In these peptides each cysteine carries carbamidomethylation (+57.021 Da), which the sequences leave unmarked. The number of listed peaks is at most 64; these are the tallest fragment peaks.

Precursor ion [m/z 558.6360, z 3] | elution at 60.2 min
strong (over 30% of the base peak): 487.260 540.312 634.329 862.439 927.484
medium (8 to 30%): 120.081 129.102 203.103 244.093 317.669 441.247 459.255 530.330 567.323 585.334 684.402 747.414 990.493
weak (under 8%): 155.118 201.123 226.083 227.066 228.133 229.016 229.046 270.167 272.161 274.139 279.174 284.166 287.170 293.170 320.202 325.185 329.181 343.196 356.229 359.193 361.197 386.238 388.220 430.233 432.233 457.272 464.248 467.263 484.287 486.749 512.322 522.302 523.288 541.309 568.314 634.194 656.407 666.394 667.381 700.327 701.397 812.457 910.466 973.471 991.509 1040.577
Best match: KVQQTVQDLFGRAPS
ID confidence: 0.99
Modifications: none
Molecular formula: C73H120N22O23
Calculated monoisotopic mass: 1672.8897 Da
Precursor error: -2.1 ppm
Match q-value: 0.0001
Protein: Stress-70 protein, mitochondrial (HSPA9, P38646)
Protein positions: 394-408
Organism: Homo sapiens
Residues the ladder does not order: K1-Q3, G11-R12, P14-S15
Fragment assignments: {"y6": 634.329, "y5": 487.260, "y8": 862.439, "b8": 927.484, "b6": 684.402, "imm. F": 120.081, "y7": 747.414, "b5": 585.334, "y9": 990.493, "b5-H2O": 567.323, "y2": 203.103, "y6^2": 317.669, "QD internal": 244.093, "b3": 356.229, "y9-H2O^2": 486.749, "b6-H2O": 666.394, "b5-H2O^2": 284.166, "b5-NH3": 568.314, "y9-NH3": 973.471, "TV internal": 201.123, "b4": 484.287, "FGR internal": 361.197, "b9": 1040.577, "b6-NH3": 667.381, "a6": 656.407, "FGRA internal": 432.233, "QTV internal": 329.181, "b8-NH3": 910.466, "b7": 812.457, "b8^2": 464.248, "b5^2": 293.170, "b4-NH3": 467.263, "y3": 274.139, "VQ internal": 228.133}

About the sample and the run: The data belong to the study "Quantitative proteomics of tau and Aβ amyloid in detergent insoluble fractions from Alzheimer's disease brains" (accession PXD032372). The sample was prepared from Homo sapiens. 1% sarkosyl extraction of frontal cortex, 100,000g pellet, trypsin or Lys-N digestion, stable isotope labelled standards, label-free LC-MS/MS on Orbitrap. Sample details: material: frontal cortex; clinical group: Alzheimer's disease. Proteins were cut into peptides with Lys-N. Which instrument and fragmentation? Orbitrap Eclipse and HCD.